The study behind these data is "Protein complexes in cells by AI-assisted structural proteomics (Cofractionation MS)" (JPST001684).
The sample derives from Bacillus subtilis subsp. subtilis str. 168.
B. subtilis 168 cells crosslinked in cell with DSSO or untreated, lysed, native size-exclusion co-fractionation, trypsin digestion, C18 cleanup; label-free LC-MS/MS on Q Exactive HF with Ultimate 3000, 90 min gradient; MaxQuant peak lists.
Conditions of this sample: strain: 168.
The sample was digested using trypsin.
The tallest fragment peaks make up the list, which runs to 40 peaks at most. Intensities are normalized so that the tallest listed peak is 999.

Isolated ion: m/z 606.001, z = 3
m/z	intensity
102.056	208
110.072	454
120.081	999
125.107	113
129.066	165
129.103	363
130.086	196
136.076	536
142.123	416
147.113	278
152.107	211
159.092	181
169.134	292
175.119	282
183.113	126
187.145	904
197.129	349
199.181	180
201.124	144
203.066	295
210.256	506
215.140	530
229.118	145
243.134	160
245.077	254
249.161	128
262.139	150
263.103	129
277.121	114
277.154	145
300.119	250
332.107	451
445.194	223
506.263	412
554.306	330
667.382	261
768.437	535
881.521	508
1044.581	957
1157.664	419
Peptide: LTSDELLYLTIHIER (0.99)
Mods: none; Intensity explained: 60%; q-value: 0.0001; Measured neutral mass: 1814.981 Da
Ions assigned:
m/z 102.056: imm. E
m/z 110.072: imm. H
m/z 136.076: imm. Y
m/z 175.119: y1
m/z 187.145: a2
m/z 197.129: b2-18
m/z 203.066: internal SD
m/z 215.140: b2
m/z 243.134: internal EL
m/z 245.077: internal DE
m/z 249.161: internal LY-28
m/z 277.154: internal LY
m/z 332.107: internal SDE
m/z 445.194: internal SDEL
m/z 554.306: y4
m/z 667.382: y5
m/z 768.437: y6
m/z 881.521: y7
m/z 1044.581: y8
m/z 1157.664: y9